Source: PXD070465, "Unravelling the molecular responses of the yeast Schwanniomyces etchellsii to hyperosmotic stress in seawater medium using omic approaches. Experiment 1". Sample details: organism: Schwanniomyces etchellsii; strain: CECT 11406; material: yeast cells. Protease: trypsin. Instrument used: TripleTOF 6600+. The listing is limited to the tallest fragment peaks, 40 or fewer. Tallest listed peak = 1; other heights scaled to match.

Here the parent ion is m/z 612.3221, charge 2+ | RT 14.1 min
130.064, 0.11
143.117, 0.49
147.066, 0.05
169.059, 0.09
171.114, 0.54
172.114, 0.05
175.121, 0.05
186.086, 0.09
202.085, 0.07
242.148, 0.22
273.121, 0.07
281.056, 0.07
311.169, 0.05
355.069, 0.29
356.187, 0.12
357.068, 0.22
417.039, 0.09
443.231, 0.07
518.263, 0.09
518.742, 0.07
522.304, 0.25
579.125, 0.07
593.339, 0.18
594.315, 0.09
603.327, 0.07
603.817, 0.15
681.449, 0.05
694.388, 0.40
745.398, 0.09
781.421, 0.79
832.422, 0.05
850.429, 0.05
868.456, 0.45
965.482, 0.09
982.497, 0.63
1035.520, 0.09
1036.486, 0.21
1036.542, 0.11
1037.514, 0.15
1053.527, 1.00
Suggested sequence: AVANSSTASFIR, 99%
PTMs: none
Formula: C52H86N16O18
Explained intensity: 77%
Precursor neutral mass: 1222.630 Da
Order taken from the database: A1-V2, S9-I11
Ion assignments: a2 (143.117), b2 (171.114), y1 (175.121), int. AN (186.086), b3 (242.148), int. ANS (273.121), b4 (356.187), b5 (443.231), y10-H2O++ (518.263), y4 (522.304), y5 (593.339), parent-H2O++ (603.327), parent-NH3++ (603.817), y6 (694.388), y7 (781.421), y8-H2O (850.429), y8 (868.456), y9-NH3 (965.482), y9 (982.497), y10-H2O (1035.520), y10-NH3 (1036.486), y10 (1053.527)